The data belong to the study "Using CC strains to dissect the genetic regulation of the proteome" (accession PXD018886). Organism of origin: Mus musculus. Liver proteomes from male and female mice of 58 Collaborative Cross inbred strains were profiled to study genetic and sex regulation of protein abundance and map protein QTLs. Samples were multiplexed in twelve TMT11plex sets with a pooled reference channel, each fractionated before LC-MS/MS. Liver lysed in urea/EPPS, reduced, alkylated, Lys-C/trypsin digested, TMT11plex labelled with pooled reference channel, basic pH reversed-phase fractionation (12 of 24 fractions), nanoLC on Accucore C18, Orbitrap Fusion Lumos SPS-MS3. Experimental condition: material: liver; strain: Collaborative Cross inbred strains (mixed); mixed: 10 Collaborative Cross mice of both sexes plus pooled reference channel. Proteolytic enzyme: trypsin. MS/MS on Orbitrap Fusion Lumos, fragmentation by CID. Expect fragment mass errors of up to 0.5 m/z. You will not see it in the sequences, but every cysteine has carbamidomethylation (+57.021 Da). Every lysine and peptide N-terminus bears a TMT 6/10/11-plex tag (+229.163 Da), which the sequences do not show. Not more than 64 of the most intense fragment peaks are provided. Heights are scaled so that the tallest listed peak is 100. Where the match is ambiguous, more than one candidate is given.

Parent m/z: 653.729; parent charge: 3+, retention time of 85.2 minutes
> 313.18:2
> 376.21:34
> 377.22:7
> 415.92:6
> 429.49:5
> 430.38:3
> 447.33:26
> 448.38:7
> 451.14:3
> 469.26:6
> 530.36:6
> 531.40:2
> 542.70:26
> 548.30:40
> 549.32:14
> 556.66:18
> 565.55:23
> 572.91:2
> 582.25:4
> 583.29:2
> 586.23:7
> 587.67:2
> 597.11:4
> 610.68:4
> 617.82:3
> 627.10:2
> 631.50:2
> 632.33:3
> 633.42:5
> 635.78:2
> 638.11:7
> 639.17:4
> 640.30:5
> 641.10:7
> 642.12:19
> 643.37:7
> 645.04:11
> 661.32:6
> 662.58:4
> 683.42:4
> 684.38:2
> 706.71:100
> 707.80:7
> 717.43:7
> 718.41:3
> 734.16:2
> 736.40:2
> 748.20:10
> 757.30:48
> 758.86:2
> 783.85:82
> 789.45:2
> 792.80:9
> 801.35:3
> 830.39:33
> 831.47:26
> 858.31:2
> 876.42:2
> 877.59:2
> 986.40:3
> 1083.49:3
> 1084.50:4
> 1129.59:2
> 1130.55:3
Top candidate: TGVVMIPGVSQLTAK - firm
Mods: only the fixed ones; Formula: C82[13C]8H157N19[15N]2O24S; Monoisotopic mass: 1958.1640 Da; Intensity explained: 64%; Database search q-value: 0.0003; Protein's organism: Mus musculus; Precursor neutral mass: 1958.165 Da
Explained peaks: [(706.71, "b12^2+"), (757.30, "b13^2+"), (548.30, "y3"), (376.21, "y1"), (830.39, "b6"), (542.70, "b9^2+"), (447.33, "y2"), (565.55, "y9^2+"), (556.66, "y9-18^2+ or y9-17^2+"), (549.32, "y3 isotope"), (748.20, "b13-18^2+"), (792.80, "b14^2+"), (377.22, "y1 isotope"), (717.43, "b5"), (448.38, "y2 isotope"), (586.23, "b4"), (643.37, "y4-18"), (661.32, "y4"), (469.26, "b3-18"), (530.36, "y3-18"), (1083.49, "b9"), (718.41, "b5 isotope"), (876.42, "y6"), (1129.59, "y9"), (531.40, "y3-18 isotope"), (789.45, "y5")]